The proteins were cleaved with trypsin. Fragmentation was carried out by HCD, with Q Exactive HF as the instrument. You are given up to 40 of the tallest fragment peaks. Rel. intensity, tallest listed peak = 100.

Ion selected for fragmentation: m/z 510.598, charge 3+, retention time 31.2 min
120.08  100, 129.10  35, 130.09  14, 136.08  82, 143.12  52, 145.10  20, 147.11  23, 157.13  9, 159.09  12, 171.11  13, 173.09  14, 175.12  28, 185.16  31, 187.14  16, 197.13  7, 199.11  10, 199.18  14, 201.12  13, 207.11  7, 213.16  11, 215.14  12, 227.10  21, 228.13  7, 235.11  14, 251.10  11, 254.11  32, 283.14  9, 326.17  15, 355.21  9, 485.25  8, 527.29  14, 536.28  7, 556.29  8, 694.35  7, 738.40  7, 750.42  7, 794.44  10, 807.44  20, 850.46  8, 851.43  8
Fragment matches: 147.11 (y1); 355.21 (y3); 527.29 (y5); 173.09 (b2); 129.10 (y1-H2O); 130.09 (y1-NH3); 201.12 (y2-NH3); 145.10 (a2); 326.17 (internal PEV); 120.08 (immonium F)
Rank 1: ATPEVINFMATHAK
Confidence in the match: 90%
Explained intensity: 35%
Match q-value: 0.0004
Residues the ladder does not order: A1-T2, P3-M9, A10-T11, H12-A13